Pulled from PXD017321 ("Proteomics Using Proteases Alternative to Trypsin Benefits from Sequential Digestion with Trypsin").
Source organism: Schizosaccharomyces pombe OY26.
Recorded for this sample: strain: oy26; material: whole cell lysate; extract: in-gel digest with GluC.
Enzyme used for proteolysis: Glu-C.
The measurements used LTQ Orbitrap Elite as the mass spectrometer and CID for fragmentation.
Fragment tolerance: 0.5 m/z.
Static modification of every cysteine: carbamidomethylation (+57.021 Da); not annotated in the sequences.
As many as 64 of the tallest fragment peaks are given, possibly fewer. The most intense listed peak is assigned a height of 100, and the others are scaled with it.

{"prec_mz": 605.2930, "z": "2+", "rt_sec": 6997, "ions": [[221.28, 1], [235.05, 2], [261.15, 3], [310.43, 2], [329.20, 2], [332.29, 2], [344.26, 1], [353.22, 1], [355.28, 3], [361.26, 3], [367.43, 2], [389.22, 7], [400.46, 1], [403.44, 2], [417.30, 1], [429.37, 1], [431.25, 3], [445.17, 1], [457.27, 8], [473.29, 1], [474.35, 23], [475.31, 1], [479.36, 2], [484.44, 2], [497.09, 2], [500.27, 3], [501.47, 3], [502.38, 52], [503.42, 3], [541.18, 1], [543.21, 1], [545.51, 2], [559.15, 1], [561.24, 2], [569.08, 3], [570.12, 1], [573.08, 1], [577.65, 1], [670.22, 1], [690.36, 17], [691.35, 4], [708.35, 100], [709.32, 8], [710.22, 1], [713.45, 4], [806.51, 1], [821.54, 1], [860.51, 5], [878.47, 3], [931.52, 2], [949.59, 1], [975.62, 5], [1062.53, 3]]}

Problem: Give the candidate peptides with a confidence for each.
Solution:
  FLAGLPNFDSE - 99%

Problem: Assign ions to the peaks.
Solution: b2 = 261.15; b3 = 332.29; a4 = 361.26; b4 = 389.22; a5 = 474.35; b5 = 502.38; b5+i = 503.42; y6-H2O = 690.36; y6 = 708.35; y6+i = 709.32; b7 = 713.45; y8 = 878.47; b9 = 975.62

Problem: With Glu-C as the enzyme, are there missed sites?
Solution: No site was missed.

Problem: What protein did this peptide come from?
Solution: Homoserine dehydrogenase (hom6, O94671), residues 268 to 278.